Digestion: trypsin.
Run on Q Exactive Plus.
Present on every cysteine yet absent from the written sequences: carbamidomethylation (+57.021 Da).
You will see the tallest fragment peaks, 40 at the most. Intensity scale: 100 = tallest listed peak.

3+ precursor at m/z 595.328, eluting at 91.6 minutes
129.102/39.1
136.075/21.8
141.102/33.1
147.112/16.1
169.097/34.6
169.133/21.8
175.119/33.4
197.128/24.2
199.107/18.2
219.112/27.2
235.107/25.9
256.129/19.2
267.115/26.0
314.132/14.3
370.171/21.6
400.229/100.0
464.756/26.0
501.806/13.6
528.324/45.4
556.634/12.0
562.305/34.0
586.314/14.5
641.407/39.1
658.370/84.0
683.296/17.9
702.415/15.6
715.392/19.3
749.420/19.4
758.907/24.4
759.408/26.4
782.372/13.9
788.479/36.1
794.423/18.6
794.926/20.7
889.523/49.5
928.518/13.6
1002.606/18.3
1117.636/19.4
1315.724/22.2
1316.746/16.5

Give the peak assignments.
175.119 → y_1 +R
400.229 → y_3 +PQ
528.324 → y_4 +K
641.407 → y_5 +L
788.479 → y_6 +F
889.523 → y_7 +T
1002.606 → y_8 +I
501.806 → y_8++
1117.636 → y_9 +D
1315.724 → y_11 +PT
658.370 → y_11++
715.392 → y_12++ +N
758.907 → y_13++ +S
794.423 → y_14++ +A
562.305 → y_15+++ +P
197.128 → b_2 +VP
782.372 → b_8
169.133 → a_2
141.102 → internal PA-CO
169.097 → internal PA
199.107 → internal PT
256.129 → internal PAS
314.132 → internal PTD
370.171 → internal PASN
759.408 → y_13++ isotope
794.926 → y_14++ isotope

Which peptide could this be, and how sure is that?
VPASNPTDITFLKPQR (99%)